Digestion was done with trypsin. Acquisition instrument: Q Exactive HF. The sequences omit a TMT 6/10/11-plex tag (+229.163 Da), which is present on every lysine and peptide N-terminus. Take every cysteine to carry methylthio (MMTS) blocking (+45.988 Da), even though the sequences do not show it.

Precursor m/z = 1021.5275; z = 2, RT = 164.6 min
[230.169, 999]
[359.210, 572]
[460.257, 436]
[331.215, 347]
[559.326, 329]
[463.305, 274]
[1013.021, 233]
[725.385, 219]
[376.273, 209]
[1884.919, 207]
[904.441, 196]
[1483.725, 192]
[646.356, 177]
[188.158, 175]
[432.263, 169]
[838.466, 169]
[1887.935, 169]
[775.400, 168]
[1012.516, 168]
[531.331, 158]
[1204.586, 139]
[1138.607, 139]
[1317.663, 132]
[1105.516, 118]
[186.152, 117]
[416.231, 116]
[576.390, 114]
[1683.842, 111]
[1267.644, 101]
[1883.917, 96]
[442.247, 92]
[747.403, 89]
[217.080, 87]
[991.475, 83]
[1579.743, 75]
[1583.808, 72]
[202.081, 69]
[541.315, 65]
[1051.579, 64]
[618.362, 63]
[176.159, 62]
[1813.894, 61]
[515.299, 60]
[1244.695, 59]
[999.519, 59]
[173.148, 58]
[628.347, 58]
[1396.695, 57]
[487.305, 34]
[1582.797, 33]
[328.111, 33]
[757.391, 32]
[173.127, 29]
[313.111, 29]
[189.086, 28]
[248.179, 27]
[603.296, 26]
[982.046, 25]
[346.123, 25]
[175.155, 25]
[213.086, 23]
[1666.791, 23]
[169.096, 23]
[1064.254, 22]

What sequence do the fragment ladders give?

In neutral form, the 2+ precursor at m/z 1021.5275 has a mass of 2041.040 Da.

y series, C-terminal residue first, counted from water plus a proton (19.018):
y1 376.273: +357.255 = K(+229.16)
y2 463.305: +87.032 = S
y3 576.390: +113.085 = L/I
y4 725.385: +148.995 = C(+45.99)
y5 838.466: +113.081 = L/I
y7 1051.579: +213.113 = possibly G + R, or N + V
y8 1138.607: +87.028 = S
y9 1267.644: +129.037 = E
y10 1396.695: +129.051 = E
y11 1483.725: +87.030 = S
y12 1582.797: +99.072 = V
y13 1683.842: +101.045 = T
MH+ minus the last y ion: 358.21 = E with the terminal +229.16

Series: b; read from: N-terminus; start: a proton (1.007):
b1 359.210: +358.203 = E with the terminal +229.16
b2 460.257: +101.047 = T
b3 559.326: +99.069 = V
b4 646.356: +87.030 = S
b5 775.400: +129.044 = E
b6 904.441: +129.041 = E
b7 991.475: +87.034 = S
b8 1105.516: +114.041 = N
b9 1204.586: +99.070 = V
b10 1317.663: +113.077 = L/I
b12 1579.743: +262.080 = possibly C(+45.99) + L/I, or D + F, or D + M(+15.99), or M + M
b13 1666.791: +87.048 = S
Interval from the last b ion to the full peptide (MH+ less H2O): 357.25 = K(+229.16)

The match is ETVSEESNVLCLSK (calculated mass 2041.048 Da). Caveat: nothing in these steps tells L from I.

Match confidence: 99%
Assigned peaks: 189.086 -> internal-SE-CO; 202.081 -> internal-SN; 217.080 -> internal-SE; 230.169 -> intact tag; 328.111 -> internal-SEE-H2O; 331.215 -> a1; 346.123 -> internal-SEE; 359.210 -> b1; 376.273 -> y1; 432.263 -> a2; 442.247 -> b2-H2O; 460.257 -> b2; 463.305 -> y2; 531.331 -> a3; 541.315 -> b3-H2O; 559.326 -> b3; 576.390 -> y3; 618.362 -> a4; 628.347 -> b4-H2O; 646.356 -> b4; 725.385 -> y4; 747.403 -> a5; 757.391 -> b5-H2O; 775.400 -> b5; 838.466 -> y5; 904.441 -> b6; 991.475 -> b7; 1012.516 -> precursor-H2O 2+; 1013.021 -> precursor-NH3 2+; 1051.579 -> y7; 1105.516 -> b8; 1138.607 -> y8; 1204.586 -> b9; 1267.644 -> y9; 1317.663 -> b10; 1396.695 -> y10; 1483.725 -> y11; 1579.743 -> b12; 1582.797 -> y12; 1666.791 -> b13; 1683.842 -> y13